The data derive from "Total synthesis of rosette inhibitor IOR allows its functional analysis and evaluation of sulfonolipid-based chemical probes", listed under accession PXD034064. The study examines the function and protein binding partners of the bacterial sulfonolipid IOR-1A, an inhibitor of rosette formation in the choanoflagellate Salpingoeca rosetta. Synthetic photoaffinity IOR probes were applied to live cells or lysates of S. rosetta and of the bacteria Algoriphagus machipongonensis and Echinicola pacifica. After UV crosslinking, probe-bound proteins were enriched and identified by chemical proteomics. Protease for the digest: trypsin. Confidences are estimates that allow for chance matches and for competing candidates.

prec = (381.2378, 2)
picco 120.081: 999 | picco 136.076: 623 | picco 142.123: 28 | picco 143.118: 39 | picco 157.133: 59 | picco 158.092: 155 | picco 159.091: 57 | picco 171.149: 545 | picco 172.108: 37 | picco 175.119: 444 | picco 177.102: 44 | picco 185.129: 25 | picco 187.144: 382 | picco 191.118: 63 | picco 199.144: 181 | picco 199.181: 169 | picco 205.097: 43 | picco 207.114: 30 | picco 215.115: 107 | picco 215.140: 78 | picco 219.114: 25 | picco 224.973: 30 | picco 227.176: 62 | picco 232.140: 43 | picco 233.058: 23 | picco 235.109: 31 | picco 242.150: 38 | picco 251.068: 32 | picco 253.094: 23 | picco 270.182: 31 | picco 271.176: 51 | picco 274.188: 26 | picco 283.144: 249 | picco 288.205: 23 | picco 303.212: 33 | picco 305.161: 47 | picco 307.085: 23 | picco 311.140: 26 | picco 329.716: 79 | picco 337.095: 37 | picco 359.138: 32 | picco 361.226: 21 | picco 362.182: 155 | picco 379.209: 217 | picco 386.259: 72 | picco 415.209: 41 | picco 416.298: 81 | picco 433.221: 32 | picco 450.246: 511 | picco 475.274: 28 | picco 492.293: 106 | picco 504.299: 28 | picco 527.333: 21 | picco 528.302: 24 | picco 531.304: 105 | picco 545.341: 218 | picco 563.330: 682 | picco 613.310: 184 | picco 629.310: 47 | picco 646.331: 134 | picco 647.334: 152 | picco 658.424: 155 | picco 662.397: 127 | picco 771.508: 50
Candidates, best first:
1. VVALGFR [probable]
Elemental formula: C36H60N10O8 | Calculated mass: 760.4596 Da | Explained intensity: 47% | Neutral mass: 760.461 Da | Order not shown by the fragments: G5-F6
Ions assigned: 120.081 [imm(F)] | 157.133 [internal AL-CO] | 158.092 [y_1-NH3] | 171.149 [a_2] | 175.119 [y_1] | 177.102 [internal GF-CO] | 185.129 [internal AL] | 199.144 [b_2] | 205.097 [internal GF] | 242.150 [internal ALG] | 270.182 [b_3] | 305.161 [y_2-NH3] | 362.182 [y_3-NH3] | 379.209 [y_3] | 492.293 [y_4] | 563.330 [y_5] | 662.397 [y_6]